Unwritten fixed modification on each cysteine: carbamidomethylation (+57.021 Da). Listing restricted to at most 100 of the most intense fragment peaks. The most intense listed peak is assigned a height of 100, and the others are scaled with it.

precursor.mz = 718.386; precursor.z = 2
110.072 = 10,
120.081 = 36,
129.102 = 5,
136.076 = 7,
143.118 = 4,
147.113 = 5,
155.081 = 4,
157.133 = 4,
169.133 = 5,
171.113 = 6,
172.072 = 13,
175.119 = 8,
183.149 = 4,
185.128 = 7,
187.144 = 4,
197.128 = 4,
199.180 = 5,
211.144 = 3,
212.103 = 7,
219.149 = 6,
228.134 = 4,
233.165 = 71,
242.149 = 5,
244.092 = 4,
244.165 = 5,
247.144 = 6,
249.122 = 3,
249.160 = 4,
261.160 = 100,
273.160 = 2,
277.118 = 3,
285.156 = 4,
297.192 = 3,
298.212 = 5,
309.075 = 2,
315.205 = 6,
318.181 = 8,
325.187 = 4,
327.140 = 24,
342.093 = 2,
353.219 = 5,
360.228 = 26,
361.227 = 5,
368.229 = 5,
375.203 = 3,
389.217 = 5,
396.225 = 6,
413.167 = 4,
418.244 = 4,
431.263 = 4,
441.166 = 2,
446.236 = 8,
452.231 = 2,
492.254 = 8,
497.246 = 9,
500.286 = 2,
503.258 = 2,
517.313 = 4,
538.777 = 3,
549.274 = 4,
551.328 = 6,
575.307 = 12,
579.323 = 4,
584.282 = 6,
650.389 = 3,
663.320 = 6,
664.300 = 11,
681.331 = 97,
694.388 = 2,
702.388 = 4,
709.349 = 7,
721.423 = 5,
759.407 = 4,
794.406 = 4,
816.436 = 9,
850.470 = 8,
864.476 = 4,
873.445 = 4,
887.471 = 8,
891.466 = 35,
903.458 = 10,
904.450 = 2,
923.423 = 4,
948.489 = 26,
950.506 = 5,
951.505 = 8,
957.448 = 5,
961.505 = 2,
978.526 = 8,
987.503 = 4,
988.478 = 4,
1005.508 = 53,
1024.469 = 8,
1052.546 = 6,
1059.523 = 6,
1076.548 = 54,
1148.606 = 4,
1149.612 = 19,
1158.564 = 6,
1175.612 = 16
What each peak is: 327.140: y3 +HGN, 497.246: y5 +GL, 584.282: y6 +S, 681.331: y7 +P, 891.466: y9 +PL, 446.236: y9^2, 948.489: y10 +G, 1005.508: y11 +G, 503.258: y11^2, 1076.548: y12 +A, 538.777: y12^2, 1175.612: y13 +V, 261.160: b2 +LF, 360.228: b3 +V, 431.263: b4 +A, 663.320: y7-H2O, 664.300: y7-NH3, 987.503: y11-H2O, 988.478: y11-NH3, 1059.523: y12-NH3, 233.165: a2, 143.118: internal-VA-CO, 155.081: internal-GP, 171.113: internal-VA, 183.149: internal-PL-CO, 211.144: internal-PL, 212.103: internal-GGP, 219.149: internal-FV-CO, 228.134: internal-VAG, 247.144: internal-FV, 318.181: internal-FVA, 325.187: internal-GGPL, 375.203: internal-FVAG, 492.254: internal-PSGLH, 549.274: internal-PSGLHG, 110.072: immonium H, 120.081: immonium F
Putative peptide: LFVAGGPLPSGLHGN (prob. 99%)
Molecular formula: C66H102N18O18
Intensity explained: 67%
Backbone bonds with an ion: 9 of 14
Order not fixed by the main ion series: L1-F2, P7-L8, G11-L12, H13-N15
Further peaks fit a co-eluting peptide: GNLPTSGNISGFIR, 2+, precursor 716.88. Ions: 172.072: b2, 175.119: y1, 285.156: b3, 579.323: y5, 950.506: y9, 1148.606: y11

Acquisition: Source organism: Homo sapiens. Frag. method: HCD.